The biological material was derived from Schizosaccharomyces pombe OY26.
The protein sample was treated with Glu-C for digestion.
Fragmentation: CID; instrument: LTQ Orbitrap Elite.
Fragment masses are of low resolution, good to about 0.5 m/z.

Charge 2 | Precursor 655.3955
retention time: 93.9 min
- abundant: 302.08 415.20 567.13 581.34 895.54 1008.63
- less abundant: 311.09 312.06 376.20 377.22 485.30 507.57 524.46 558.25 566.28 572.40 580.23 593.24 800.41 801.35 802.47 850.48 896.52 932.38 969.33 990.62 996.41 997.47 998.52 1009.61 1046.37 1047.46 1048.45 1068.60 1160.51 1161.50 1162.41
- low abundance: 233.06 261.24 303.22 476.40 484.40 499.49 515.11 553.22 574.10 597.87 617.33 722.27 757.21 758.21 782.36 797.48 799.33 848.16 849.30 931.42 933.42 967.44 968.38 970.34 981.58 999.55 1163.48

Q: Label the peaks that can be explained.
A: y3 = 302.08 | y4 = 415.20 | y7 = 797.48 | y8 = 896.52 | y9++ = 484.40 | y10 = 1068.60 | b7 = 782.36 | b8 = 895.54 | b9 = 1008.63 | b9-H2O = 990.62 | a5 = 485.30 | b9 M+1 = 1009.61

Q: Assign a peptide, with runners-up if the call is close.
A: IQTAVRLILPGE
Posterior probability: 0.99